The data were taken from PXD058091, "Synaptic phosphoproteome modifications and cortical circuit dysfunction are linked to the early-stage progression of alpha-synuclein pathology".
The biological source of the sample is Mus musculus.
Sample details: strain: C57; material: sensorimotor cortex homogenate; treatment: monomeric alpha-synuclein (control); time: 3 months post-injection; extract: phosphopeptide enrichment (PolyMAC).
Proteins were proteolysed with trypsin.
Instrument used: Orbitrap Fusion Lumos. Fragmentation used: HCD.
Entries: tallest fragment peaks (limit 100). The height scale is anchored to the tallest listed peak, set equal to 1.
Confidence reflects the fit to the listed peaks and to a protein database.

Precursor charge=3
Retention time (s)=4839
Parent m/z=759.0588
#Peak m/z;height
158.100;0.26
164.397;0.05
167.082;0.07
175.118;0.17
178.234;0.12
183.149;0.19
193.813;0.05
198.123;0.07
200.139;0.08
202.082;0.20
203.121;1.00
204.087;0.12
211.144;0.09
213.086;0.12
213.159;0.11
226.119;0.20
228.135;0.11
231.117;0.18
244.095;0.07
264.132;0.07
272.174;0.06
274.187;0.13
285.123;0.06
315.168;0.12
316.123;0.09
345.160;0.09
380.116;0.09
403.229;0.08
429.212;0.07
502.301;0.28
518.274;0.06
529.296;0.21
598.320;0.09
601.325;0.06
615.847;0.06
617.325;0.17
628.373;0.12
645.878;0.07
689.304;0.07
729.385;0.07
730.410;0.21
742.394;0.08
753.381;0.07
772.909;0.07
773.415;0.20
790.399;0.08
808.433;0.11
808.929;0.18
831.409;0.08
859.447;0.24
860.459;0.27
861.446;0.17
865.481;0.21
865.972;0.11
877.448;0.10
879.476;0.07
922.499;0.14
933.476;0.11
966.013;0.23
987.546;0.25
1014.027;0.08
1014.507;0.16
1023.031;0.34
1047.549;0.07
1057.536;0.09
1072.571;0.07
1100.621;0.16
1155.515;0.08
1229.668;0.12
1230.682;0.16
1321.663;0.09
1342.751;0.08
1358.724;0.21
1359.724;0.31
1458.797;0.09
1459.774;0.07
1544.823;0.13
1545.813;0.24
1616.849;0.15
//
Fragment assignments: 175.118 = y1 +R; 272.174 = y2 +P; 859.447 = y7; 1544.823 = y12; 772.909 = y12(2+); 808.433 = y13(2+) +A; 879.476 = y15(2+) +AA; 1072.571 = y19(2+); 1616.849 = b15; 753.381 = prec-NH3(3+); 808.929 = y13(2+) M+1
Candidate: MDLSAAAALC(cam)LWLLSAC(cam)RPR
Match confidence: 90%
PTMs: carbamidomethylation on C10 and carbamidomethylation on C17
Monoisotopic mass: 2274.1435 Da
Explained intensity: 12%
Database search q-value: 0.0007
Observed mass: 2274.155 Da
Likely also present: MVNSNLASVEELKEIDVEVR, 3+, precursor 758.73. Ions: 231.117 = b2; 274.187 = y2; 345.160 = b3; 403.229 = y3; 502.301 = y4; 617.325 = y5; 730.410 = y6; 987.546 = y8; 1358.724 = y11